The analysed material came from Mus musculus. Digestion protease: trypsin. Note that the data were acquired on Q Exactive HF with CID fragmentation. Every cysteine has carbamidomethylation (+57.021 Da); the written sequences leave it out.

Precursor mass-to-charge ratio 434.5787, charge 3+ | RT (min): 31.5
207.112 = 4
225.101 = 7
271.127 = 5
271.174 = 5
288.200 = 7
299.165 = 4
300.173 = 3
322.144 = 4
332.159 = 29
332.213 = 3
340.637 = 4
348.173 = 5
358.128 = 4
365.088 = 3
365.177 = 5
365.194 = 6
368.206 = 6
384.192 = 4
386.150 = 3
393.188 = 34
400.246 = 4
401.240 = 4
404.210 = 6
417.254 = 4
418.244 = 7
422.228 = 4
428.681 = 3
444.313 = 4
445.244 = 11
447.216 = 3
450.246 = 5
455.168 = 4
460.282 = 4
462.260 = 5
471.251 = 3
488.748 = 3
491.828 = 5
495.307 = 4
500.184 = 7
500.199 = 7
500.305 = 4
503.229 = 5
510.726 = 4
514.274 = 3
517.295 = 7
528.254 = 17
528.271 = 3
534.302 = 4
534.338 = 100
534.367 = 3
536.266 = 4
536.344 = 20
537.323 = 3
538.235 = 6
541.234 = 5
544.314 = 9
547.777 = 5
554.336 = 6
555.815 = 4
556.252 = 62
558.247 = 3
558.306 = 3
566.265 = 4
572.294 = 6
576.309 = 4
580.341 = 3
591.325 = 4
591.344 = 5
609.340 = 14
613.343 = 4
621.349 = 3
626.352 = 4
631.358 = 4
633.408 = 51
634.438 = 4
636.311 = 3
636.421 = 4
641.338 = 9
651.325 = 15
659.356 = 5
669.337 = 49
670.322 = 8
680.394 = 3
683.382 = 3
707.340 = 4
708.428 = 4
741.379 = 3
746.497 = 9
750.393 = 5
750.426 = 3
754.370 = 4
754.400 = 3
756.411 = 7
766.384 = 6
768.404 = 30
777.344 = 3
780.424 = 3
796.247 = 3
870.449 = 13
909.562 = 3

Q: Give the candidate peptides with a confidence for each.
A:
* SHPAYLVVFLR, highly likely

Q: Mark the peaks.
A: 534.34 y4+ | 556.25 b5+ | 633.41 y5+ | 669.34 b6+ | 393.19 b4+ | 768.40 b7+ | 332.16 PAY internal | 528.25 a5+ | 651.33 b6-H2O+ | 445.24 PAYL internal | 641.34 a6+ | 746.50 y6+ | 544.31 PAYLV internal | 288.20 y2+ | 225.10 b2+ | 418.24 y3-NH3+ | 365.19 a4+ | 538.24 b5-H2O+ | 271.17 y2-NH3+ | 750.39 b7-H2O+ | 909.56 y7+